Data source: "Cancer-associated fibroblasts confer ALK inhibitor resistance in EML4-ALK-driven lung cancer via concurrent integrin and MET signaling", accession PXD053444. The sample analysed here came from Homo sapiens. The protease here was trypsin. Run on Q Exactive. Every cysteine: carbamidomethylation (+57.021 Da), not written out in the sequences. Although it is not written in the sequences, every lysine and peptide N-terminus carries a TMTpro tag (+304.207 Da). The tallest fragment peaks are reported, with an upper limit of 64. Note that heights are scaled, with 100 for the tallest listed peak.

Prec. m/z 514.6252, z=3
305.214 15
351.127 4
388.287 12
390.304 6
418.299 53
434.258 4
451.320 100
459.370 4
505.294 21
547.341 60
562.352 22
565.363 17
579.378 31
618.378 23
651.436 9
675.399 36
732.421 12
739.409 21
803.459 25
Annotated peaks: y1 +K at 451.320, y2 +Q at 579.378, y3 +C at 739.409, b1 +L at 418.299, b2 +E at 547.341, b3 +Q at 675.399, b4 +Q at 803.459, y2-NH3 at 562.352, a1 at 390.304, whole tag at 305.214
Peptide matches:
1. LEQQCQK (99%)
Modifications: only the fixed ones
Calculated mass: 1540.8529 Da
Mass error: +0.6 ppm
Bonds covered: 6 of 6
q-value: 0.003
Precursor neutral mass: 1540.854 Da
Residues the ladder does not order: none